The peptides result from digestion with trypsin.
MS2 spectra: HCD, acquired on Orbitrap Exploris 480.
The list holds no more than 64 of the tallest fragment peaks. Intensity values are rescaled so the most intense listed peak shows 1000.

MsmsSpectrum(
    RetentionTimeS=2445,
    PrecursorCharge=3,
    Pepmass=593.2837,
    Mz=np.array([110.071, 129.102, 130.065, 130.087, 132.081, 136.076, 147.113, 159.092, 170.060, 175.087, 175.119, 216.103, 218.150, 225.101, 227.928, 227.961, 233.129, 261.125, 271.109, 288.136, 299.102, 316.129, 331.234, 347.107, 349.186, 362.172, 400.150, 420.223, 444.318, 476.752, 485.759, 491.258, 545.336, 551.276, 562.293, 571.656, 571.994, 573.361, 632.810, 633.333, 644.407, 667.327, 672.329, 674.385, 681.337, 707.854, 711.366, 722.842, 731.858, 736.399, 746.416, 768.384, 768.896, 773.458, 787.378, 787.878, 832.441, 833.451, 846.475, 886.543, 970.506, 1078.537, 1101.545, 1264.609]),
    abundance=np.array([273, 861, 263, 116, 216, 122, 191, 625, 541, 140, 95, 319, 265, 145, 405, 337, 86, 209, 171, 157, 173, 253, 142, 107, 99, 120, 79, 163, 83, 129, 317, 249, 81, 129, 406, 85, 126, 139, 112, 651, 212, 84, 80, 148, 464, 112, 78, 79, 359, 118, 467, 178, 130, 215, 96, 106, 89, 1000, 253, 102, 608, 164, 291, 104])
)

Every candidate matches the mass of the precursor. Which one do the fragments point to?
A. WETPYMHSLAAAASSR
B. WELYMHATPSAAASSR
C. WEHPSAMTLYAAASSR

Candidate A: WETPYMHSLAAAASSR. Matched b and y ions by option: 17 for A, 7 for B and 7 for C.

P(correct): 99%
Assignments:
- y(1), 175.119
- y(3), 349.186
- y(4), 420.223
- y(5), 491.258
- y(6), 562.293
- y(7), 633.333
- y(8), 746.416
- y(9), 833.451
- y(10), 970.506
- y(10) 2+, 485.759
- y(11), 1101.545
- y(11) 2+, 551.276
- y(12), 1264.609
- y(12) 2+, 632.810
- y(13) 2+, 681.337
- y(14) 2+, 731.858
- b(2), 316.129
- y(10)-H2O 2+, 476.752
- y(13)-H2O 2+, 672.329
- y(15)-H2O 2+, 787.378
- a(2), 288.136
- int(PY-CO), 233.129
- int(PY), 261.125
- int(TPY), 362.172
- immonium H, 110.071
- immonium Y, 136.076
- immonium W, 159.092
- y(15)-H2O 2+ M+1, 787.878